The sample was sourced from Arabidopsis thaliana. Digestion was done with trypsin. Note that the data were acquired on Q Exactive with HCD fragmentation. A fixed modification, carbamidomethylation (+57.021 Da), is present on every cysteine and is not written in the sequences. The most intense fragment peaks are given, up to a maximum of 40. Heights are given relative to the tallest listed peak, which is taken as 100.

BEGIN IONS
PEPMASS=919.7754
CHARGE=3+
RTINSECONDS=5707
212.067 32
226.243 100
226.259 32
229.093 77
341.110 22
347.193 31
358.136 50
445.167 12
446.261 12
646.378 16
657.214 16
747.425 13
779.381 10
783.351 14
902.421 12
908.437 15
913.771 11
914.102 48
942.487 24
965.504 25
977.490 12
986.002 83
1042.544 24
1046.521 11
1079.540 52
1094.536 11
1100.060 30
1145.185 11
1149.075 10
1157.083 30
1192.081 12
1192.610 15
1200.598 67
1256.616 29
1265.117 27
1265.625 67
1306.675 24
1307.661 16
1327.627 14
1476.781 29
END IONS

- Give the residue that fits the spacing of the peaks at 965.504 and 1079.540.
  A residue mass of 114.043, that of asparagine (N), matches the observed gap of 114.036.

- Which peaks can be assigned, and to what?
  212.067: b2-NH3 | 229.093: b2 | 341.110: b3-NH3 | 347.193: y3 | 358.136: b3 | 445.167: b4 | 446.261: y4 | 646.378: y6 | 657.214: b6-NH3 | 747.425: y7 | 783.351: b15^2 | 913.771: p-H2O^3 | 914.102: p-NH3^3 | 942.487: y18^2 | 965.504: y9 | 977.490: y19-NH3^2 | 986.002: y19^2 | 1042.544: y20^2 | 1079.540: y10 | 1100.060: y21^2 | 1157.083: y22^2 | 1192.081: y23-NH3^2 | 1200.598: y23^2 | 1265.117: y24^2 | 1265.625: y24^2 13C | 1306.675: y12 | 1476.781: y14

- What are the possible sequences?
  NNESNDISGNHVGININSMTSLVAEK (firm, 99%)

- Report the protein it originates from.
  Lectin-like protein LEC (LEC, Q9LJR2), residues 150 to 175 (other genes whose proteins hold it: 1).